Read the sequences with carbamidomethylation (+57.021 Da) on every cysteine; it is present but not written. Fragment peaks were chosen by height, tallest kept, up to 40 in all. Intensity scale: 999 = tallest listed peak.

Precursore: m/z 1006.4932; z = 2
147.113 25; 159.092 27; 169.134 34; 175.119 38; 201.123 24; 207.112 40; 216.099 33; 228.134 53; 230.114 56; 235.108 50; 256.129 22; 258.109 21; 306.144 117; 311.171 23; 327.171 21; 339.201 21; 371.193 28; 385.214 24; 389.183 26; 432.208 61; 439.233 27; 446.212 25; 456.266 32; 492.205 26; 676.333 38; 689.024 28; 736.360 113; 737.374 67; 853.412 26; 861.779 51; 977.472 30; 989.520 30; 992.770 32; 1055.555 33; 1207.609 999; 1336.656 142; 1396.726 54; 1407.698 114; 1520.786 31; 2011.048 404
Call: AYAADLAEPGFGLPAETYR
Match probability: 99%
Mods: none
Error: +1.6 ppm
Share of listed intensity explained: 61%
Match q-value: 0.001
Measured neutral mass: 2010.972 Da
Stretches of unproven order: A1-Y2, A4-D5, P9-L13, P14-E16, T17-Y18
Identified fragments:
* 175.119 = y1
* 207.112 = a2
* 235.108 = b2
* 258.109 = int(AAD)
* 306.144 = b3
* 339.201 = int(GLPA)
* 371.193 = int(AADL)
* 439.233 = y3
* 492.205 = b5
* 676.333 = b7
* 736.360 = y6
* 737.374 = y6 M+1
* 1207.609 = y11
* 1336.656 = y12
* 1407.698 = y13
* 1520.786 = y14

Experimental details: The sample was taken from Pseudomonas aeruginosa BWHPSA046. Sample conditions: strain: PAO1; material: total cell lysate; extract: streptavidin enrichment of desthiobiotin-clicked proteins. Proteolysis: trypsin. Measured on Q Exactive Plus. The peak lists were processed by MaxQuant, which moves fragments of known charge to their 1+ m/z.